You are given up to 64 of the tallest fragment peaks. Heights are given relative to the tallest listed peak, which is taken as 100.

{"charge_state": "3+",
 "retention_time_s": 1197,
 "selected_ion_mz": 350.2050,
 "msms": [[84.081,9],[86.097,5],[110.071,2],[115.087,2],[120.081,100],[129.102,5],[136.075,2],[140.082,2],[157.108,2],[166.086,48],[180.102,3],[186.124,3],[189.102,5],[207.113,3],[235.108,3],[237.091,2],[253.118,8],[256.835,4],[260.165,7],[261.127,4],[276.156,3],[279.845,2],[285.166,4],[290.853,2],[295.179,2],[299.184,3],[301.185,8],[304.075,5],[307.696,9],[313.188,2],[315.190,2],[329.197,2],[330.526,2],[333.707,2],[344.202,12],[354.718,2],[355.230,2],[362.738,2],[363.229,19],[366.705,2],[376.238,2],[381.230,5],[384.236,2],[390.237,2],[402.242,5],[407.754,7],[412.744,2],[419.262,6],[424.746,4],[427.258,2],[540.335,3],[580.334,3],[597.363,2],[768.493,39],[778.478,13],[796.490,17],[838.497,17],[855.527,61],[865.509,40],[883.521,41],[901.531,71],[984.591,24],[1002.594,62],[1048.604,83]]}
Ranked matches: {"RQVRGKASF": 0.99}
Chemical formula: C45H77N17O12; Calculated monoisotopic mass: 1047.5938 Da; Error: -0.6 ppm; Explained intensity: 63%; Cleavages seen: 7 of 8; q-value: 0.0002; Taxon: Homo sapiens; Measured neutral mass: 1047.593 Da; Stretches of unproven order: R1-Q2
Fragment assignments:
ion	m/z
K-NH3 immonium	84.081
F immonium	120.081
y1	166.086
y2-H2O	235.108
y2	253.118
b2	285.166
b5^2	299.184
precursor-H2O^3	344.202
b6-NH3^2	354.718
b6^2	363.229
b3	384.236
b7-NH3^2	390.237
b4	540.335
b5-NH3	580.334
b5	597.363
a7	768.493
b7-H2O	778.478
b7	796.490
a8	855.527
b8-H2O	865.509
b8	883.521
precursor	1048.604

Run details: Organism of origin: Homo sapiens. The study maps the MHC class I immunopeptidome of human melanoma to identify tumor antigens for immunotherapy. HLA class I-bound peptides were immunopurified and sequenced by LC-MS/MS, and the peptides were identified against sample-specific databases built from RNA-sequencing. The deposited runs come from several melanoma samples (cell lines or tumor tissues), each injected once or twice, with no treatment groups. Experimental condition: extract: MHC class I immunoprecipitated peptides. These peptides were analyzed without prior protease digestion. Instrument: orbitrap.